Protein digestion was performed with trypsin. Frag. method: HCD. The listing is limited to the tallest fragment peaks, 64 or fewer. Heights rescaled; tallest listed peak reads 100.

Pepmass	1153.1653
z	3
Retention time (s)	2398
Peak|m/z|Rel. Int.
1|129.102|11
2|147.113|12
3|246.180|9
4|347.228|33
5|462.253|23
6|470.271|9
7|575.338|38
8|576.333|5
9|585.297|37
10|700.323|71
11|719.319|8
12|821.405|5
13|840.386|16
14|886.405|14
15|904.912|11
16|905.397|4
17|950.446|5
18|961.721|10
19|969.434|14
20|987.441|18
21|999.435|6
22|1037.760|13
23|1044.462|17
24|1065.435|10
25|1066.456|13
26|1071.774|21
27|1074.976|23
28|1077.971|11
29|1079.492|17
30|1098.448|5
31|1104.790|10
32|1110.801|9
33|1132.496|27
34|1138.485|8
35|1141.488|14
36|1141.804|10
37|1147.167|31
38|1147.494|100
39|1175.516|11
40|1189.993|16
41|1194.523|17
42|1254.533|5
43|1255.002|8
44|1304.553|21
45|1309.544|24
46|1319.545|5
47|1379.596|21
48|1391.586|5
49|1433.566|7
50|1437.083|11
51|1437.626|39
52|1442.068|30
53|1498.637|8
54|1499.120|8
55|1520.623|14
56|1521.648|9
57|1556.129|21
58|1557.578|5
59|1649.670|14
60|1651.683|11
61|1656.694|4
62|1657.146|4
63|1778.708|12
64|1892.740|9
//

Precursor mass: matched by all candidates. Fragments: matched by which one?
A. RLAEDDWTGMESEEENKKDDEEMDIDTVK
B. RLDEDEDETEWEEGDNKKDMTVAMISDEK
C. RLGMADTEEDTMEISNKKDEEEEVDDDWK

Candidate A. Matched b and y ions per candidate: 37 for A, 1 for B and 1 for C.

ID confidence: firm, 99%
What each peak is:
1147.49  precursor-NH3^3+
700.32  b6
1437.63  y12
575.34  y5
585.30  b5
347.23  y3
1147.17  precursor-H2O^3+
1442.07  b24^2+
1132.50  b19^2+
1309.54  y11
462.25  y4
1074.98  b18^2+
1379.60  y23^2+
1556.13  b26^2+
1304.55  b11
987.44  b8
1044.46  b9
1194.52  y10
1079.49  y9
1189.99  b20^2+
840.39  y14^2+
886.41  b7
1649.67  b14
1520.62  b13
969.43  y16^2+
1066.46  b18-NH3^2+
147.11  y1
1778.71  b15
1175.52  b10
1437.08  y24^2+
129.10  y1-H2O
904.91  y15^2+
1892.74  b16
470.27  b4
246.18  y2
1498.64  b25^2+
719.32  y12^2+
1433.57  b24-NH3^2+
821.41  y7
950.45  y8
1391.59  b12
1254.53  b21^2+